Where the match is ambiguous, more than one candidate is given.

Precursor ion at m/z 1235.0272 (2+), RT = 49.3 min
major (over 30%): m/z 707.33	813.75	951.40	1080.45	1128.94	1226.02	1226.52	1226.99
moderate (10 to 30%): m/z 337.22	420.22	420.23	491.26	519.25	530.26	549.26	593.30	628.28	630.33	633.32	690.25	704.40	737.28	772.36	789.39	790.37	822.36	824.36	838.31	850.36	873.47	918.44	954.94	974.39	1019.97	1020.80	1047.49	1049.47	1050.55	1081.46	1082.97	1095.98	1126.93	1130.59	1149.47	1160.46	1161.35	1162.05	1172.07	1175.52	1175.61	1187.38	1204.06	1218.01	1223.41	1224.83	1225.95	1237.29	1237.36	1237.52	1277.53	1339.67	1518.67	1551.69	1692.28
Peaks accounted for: 420.22 y4, 491.26 y5, 707.33 y7, 822.36 y8, 951.40 y9, 1080.45 y10, 789.39 b7, 918.44 b8, 1518.67 b13, 1175.52 y11-H2O, 337.22 b3-H2O, 772.36 b7-NH3, 1226.02 precursor-H2O++, 1226.52 precursor-NH3++
Suggested sequence: QILEM(+15.99)SAEEDNLEEDDTATSGR
How sure: fairly high
PTMs: oxidation on M5; Elemental formula: C97H157N27O46S; Calculated monoisotopic mass: 2468.0497 Da; Precursor mass error: -4.0 ppm; Share of listed intensity explained: 35%; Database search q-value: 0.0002; From protein: Protein bassoon (BSN, Q9UPA5); Position in protein: 846-867; Species: Homo sapiens; Precursor neutral mass: 2468.040 Da; Order not fixed by the main ion series: Q1-A7, E9-L12, D16-T17, T19-R22

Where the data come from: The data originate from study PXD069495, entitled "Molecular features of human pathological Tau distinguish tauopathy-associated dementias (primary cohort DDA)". Taxonomy: Homo sapiens. Peptides were generated by digestion with trypsin. Spectrometer: timsTOF Pro.